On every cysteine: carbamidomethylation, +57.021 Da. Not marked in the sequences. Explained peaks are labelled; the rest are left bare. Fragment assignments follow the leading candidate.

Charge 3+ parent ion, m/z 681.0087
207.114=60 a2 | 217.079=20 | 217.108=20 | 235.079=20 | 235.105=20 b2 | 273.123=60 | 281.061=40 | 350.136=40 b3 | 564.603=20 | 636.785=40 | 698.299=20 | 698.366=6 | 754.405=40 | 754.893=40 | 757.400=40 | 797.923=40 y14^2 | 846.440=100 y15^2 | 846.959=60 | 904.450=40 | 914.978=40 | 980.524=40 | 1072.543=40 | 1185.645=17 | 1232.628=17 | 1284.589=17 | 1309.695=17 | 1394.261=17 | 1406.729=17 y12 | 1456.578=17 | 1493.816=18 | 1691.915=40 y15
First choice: SFDPTSDTFDVNEKVVLK
Match confidence: 0.60
Competing matches: other (prob. 0.40)
Measured neutral mass: 2040.004 Da

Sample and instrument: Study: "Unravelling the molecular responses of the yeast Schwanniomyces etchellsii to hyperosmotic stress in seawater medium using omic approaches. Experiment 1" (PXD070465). The sample: organism: Schwanniomyces etchellsii; strain: CECT 11406; material: yeast cells. Digestion: trypsin. The spectra were recorded on TripleTOF 6600+.